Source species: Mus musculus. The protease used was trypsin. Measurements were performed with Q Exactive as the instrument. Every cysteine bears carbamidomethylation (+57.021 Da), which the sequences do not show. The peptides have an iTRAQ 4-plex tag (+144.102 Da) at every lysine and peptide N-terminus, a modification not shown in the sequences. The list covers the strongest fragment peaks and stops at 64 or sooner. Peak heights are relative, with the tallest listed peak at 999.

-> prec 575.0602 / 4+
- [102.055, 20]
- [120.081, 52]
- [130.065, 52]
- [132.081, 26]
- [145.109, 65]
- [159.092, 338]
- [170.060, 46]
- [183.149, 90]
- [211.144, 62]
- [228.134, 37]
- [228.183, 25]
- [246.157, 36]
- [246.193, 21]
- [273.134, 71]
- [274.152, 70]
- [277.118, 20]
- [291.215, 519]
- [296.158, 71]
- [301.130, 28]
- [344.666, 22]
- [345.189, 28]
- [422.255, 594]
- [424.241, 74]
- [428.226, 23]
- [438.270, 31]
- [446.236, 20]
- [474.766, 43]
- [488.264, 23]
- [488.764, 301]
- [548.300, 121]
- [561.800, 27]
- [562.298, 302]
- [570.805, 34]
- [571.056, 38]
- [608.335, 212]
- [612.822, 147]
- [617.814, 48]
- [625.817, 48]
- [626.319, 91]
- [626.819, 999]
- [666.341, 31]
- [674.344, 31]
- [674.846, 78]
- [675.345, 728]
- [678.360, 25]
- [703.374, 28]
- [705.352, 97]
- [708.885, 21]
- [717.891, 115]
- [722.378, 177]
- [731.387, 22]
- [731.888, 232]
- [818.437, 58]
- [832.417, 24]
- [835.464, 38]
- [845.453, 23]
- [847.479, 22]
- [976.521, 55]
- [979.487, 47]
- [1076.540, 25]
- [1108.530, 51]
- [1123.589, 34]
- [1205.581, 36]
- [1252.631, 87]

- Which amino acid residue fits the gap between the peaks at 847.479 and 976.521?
  It works out to 129.042, which fits glutamate (E) (residue mass 129.043).

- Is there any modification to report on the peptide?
  No modifications to list.

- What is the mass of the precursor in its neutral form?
  Evaluating 4 × (m/z − 1.00728) gives 2296.212 Da.

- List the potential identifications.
  EATEKEFEPLLNWMK
Conf.: secure, 99%

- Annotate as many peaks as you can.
  m/z 102.06: immonium E
m/z 120.08: immonium F
m/z 145.11: cleaved tag
m/z 159.09: immonium W
m/z 183.15: int(PL-CO)
m/z 211.14: int(PL)
m/z 228.13: int(LN)
m/z 246.16: a1+
m/z 273.13: int(NW-CO)
m/z 274.15: b1+
m/z 277.12: int(EF)
m/z 291.22: y1+
m/z 296.16: y3-NH3++
m/z 301.13: int(NW)
m/z 345.19: b2+
m/z 422.26: y2+
m/z 424.24: b5++
m/z 428.23: b3-H2O+
m/z 438.27: int(PLLN)
m/z 446.24: b3+
m/z 488.76: b6++
m/z 562.30: b7++
m/z 570.81: precursor-NH3++++
m/z 571.06: precursor-NH3++++ isotope
m/z 608.34: y3+
m/z 617.81: b8-H2O++
m/z 626.82: b8++
m/z 666.34: b9-H2O++
m/z 675.35: b9++
m/z 678.36: int(EKEF)
m/z 705.35: y4-NH3+
m/z 722.38: y4+
m/z 731.89: b10++
m/z 818.44: y5-NH3+
m/z 835.46: y5+
m/z 845.45: b12++
m/z 847.48: b5+
m/z 976.52: b6+
m/z 1123.59: b7+
m/z 1252.63: b8+

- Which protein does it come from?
  Endoplasmin (Hsp90b1, P08113), residues 609 to 623.

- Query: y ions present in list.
  y1, y2, y3, y4 and y5.

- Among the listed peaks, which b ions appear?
  b1, b2, b3, b5, b6, b7, b8, b9, b10 and b12.

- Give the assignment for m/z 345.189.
  The ion b2+ gives the peak at m/z 345.189; it corresponds to the first 2 residues (EA), charge 1+.